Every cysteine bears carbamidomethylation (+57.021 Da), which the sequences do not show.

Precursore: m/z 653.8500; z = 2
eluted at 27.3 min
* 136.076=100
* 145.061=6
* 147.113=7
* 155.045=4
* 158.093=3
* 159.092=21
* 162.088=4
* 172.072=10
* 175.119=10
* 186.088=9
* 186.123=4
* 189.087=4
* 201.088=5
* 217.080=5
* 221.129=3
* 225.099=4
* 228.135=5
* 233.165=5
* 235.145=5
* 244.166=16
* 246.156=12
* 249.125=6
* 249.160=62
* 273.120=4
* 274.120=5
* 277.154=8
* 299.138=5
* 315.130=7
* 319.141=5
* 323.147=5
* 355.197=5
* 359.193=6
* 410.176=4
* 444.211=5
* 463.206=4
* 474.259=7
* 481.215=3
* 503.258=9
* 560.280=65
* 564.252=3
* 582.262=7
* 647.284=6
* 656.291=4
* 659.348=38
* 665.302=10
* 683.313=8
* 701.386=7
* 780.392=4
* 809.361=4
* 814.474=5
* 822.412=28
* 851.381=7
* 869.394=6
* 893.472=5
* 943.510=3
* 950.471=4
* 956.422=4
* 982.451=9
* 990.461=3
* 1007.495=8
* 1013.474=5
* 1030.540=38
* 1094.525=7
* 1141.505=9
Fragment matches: y1 +K at 147.113, y2 +P at 244.166, y4 +TE at 474.259, y6 +NI at 701.386, y7 +I at 814.474, y8 +E at 943.510, y9 +S at 1030.540, b2 +YI at 277.154, y3-H2O at 355.197, a2 at 249.160, internal SEIN at 444.211, Y immonium at 136.076
Candidate sequences: {"YISEINITEPK": "very strong"}
Mods: none | Elemental formula: C59H95N13O20 | Calculated monoisotopic mass: 1305.6816 Da | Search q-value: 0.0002 | Neutral mass: 1305.685 Da | Order taken from the database: Y1-I2, N6-I7, T8-E9

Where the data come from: Digestion was done with trypsin. Fragmentation mode: HCD.